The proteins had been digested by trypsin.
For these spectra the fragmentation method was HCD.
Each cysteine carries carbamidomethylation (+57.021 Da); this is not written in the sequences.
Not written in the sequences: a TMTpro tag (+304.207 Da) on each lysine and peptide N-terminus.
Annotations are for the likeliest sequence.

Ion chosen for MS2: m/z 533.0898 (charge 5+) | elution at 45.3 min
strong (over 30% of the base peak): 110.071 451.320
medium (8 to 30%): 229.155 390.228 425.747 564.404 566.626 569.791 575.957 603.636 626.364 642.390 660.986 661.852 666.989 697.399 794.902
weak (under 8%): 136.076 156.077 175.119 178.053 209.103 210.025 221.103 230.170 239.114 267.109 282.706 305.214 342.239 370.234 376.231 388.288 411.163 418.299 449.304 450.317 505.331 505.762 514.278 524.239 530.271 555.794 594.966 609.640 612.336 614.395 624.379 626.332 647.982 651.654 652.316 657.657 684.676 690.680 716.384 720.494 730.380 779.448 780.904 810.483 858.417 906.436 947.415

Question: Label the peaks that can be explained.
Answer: 451.320: y1 +K | 564.404: y2 +I | 282.706: y2^2 | 720.494: y4 +GV | 418.299: b1 +L | 505.331: b2 +S | 642.390: b3 +H | 779.448: b4 +H | 390.228: b4^2 | 425.747: b5^2 +A | 505.762: b6^2 +C | 569.791: b7^2 +Q | 626.332: b8^2 +I | 661.852: b9^2 +A | 730.380: b10^2 +H | 794.902: b11^2 +E | 530.271: b11^3 | 575.957: b12^3 +H | 609.640: b13^3 +T | 647.982: b14^3 +D | 666.989: b15^3 +G | 624.379: b3-18 | 614.395: a3 | 209.103: HA internal | 221.103: HT-18 internal | 239.114: HT internal | 267.109: HE internal | 411.163: HTDG internal | 110.071: imm(H) | 305.214: whole tag

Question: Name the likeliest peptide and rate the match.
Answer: LSHHACQIAHEHTDGVIK, 99%